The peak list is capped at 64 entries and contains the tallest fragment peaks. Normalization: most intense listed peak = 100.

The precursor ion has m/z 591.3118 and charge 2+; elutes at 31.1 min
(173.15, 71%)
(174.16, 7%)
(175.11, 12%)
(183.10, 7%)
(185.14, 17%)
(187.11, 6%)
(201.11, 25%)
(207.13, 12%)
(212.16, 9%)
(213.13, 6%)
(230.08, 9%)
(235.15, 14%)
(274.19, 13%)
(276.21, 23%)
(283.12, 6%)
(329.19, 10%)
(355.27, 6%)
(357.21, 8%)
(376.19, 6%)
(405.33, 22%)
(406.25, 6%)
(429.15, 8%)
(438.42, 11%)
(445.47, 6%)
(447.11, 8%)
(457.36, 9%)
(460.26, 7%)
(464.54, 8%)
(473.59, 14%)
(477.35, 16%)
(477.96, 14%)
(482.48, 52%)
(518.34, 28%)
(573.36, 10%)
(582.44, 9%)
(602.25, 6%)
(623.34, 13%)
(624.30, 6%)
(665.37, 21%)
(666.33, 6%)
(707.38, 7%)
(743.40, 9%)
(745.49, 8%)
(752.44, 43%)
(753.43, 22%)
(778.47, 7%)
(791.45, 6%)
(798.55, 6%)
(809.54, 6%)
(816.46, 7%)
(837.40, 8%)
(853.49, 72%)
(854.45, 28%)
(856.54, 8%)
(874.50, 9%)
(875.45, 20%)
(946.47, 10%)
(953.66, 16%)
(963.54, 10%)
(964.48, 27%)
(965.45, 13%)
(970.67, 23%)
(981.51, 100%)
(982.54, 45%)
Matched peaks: 175.11 is y1; 276.21 is y2; 405.33 is y3; 518.34 is y4; 665.37 is y5; 752.44 is y6; 853.49 is y7; 981.51 is y8; 201.11 is b2; 329.19 is b3; 963.54 is y8-H2O; 964.48 is y8-NH3; 482.48 is y8-H2O^2+; 183.10 is b2-H2O; 173.15 is a2; 582.44 is prec-H2O^2+; 406.25 is y3 M+1; 666.33 is y5 M+1; 753.43 is y6 M+1; 854.45 is y7 M+1; 965.45 is y8-NH3 M+1; 982.54 is y8 M+1
First choice: TVQTSFLETR (prob. 99%)
Mods: none | Calculated monoisotopic mass: 1180.6088 Da | Error: +0.2 ppm | Matched intensity: 62% | Bonds covered: 8 of 9 | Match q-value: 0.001

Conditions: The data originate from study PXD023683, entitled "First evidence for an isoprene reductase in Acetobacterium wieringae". Digestion enzyme: trypsin. Setup: Orbitrap Fusion Lumos, HCD. Fragment masses are of low resolution, good to about 0.5 m/z.